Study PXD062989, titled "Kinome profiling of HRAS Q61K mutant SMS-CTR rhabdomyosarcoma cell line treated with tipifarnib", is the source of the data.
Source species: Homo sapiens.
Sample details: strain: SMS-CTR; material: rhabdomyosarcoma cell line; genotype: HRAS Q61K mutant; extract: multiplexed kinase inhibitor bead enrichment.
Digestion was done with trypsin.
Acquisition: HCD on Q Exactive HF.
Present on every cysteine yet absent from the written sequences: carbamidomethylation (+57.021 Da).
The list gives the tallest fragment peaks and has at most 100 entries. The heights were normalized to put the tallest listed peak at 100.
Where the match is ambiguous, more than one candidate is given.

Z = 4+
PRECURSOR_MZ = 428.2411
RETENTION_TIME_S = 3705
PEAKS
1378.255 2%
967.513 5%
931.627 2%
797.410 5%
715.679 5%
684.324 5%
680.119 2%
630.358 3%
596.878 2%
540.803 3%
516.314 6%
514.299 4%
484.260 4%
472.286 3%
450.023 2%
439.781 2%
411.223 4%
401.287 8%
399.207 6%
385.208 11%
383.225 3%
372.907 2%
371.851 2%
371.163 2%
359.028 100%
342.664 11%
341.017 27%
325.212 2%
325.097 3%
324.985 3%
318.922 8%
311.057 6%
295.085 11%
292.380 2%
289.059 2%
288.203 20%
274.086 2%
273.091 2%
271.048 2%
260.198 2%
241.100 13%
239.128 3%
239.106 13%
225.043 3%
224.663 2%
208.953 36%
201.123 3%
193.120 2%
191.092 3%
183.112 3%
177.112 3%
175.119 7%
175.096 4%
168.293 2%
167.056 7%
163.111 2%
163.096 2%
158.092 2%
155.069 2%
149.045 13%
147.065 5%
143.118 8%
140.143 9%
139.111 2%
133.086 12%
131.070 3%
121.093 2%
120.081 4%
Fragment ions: {"y1 +R": 175.119, "y2 +I": 288.203, "y3 +I": 401.287, "y4 +D": 516.314, "y5 +N": 630.358, "b5": 684.324, "b5++": 342.664, "b6 +I": 797.410, "b6++": 399.207, "b8 +IG": 967.513, "b8++": 484.260, "b9++ +I": 540.803, "y1-NH3": 158.092, "immonium F": 120.081}
Top candidate: FRHENIIGINDIIR
How sure: confident, 99%
Modified residues: none; Molecular formula: C76H124N24O21; Calculated mass: 1708.9373 Da; Mass error: -1.2 ppm; Cleavages seen: 8 of 13; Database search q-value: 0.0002; Protein match: Mitogen-activated protein kinase 1 (MAPK1, P28482); Order taken from the database: F1-N5, I7-G8